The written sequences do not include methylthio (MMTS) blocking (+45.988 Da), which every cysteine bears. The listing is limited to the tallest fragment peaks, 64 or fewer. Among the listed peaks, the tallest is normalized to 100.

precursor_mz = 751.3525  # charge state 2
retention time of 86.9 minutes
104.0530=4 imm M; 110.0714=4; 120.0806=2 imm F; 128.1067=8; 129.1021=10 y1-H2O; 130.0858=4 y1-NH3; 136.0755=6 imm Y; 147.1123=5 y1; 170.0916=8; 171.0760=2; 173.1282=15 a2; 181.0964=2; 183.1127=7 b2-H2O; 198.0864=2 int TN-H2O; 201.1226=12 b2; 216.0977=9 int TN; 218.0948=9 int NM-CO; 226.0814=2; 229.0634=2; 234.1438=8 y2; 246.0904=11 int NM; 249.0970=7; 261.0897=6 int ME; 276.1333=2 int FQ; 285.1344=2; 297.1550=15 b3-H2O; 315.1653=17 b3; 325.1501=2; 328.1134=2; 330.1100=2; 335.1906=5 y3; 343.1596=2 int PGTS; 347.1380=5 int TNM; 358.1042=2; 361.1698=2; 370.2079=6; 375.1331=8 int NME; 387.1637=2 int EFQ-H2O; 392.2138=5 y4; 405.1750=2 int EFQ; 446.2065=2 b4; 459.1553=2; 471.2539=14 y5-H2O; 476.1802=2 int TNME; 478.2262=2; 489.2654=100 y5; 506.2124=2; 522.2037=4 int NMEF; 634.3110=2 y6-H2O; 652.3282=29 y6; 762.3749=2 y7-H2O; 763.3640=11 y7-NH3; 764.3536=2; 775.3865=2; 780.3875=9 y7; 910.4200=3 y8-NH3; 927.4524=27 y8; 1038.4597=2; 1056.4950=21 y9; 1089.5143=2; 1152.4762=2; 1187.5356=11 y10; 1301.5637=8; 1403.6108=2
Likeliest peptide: VTNMEFQYPGTSK (very high, 99%)
Error: -1.0 ppm; Matched intensity: 84%; Protein match: Elongation factor 3A (YEF3, P16521); Species: Saccharomyces cerevisiae; Residues whose order the peaks leave open: V1-T2

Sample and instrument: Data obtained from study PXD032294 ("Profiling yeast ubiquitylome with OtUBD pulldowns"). The sample is from Saccharomyces cerevisiae. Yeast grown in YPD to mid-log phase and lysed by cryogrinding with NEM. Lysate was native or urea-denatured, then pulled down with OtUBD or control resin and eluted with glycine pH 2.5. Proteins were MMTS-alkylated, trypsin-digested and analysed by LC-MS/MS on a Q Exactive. Protease: trypsin. Spectra from Q Exactive.